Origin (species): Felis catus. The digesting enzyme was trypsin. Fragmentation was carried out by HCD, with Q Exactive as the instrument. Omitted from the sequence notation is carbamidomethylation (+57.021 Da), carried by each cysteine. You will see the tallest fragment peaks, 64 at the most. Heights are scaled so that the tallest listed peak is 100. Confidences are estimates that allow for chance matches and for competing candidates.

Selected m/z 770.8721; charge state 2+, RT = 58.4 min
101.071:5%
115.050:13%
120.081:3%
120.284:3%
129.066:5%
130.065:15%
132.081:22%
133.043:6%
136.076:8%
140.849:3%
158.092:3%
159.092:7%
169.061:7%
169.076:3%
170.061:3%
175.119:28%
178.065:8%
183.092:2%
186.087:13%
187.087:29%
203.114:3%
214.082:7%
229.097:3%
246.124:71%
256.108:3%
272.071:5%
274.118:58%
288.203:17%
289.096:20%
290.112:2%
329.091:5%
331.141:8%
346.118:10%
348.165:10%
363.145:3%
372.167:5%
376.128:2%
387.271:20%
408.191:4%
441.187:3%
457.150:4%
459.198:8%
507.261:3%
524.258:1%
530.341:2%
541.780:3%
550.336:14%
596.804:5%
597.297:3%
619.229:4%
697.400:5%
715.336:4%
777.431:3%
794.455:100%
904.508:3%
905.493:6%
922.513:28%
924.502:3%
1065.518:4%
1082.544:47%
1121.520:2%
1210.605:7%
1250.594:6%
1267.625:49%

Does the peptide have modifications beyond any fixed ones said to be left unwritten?
No, none.

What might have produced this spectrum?
SWGQCQPFYVLR
Certainty: 0.99

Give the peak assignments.
101.071 imm. Q | 120.081 imm. F | 133.043 imm. C(cam) | 136.076 imm. Y | 158.092 y1-NH3 | 159.092 imm. W | 175.119 y1 | 186.087 int(GQ) | 246.124 a2 | 256.108 b2-H2O | 274.118 b2 | 288.203 y2 | 289.096 int(QC) | 331.141 b3 | 346.118 int(GQC) | 372.167 int(WGQ) | 387.271 y3 | 408.191 int(PFY) | 441.187 b4-H2O | 459.198 b4 | 507.261 int(PFYV) | 541.780 y8^2+ | 550.336 y4 | 597.297 y9-NH3^2+ | 619.229 b5 | 697.400 y5 | 777.431 y6-NH3 | 794.455 y6 | 905.493 y7-NH3 | 922.513 y7 | 1065.518 y8-NH3 | 1082.544 y8 | 1210.605 y9 | 1250.594 y10-NH3 | 1267.625 y10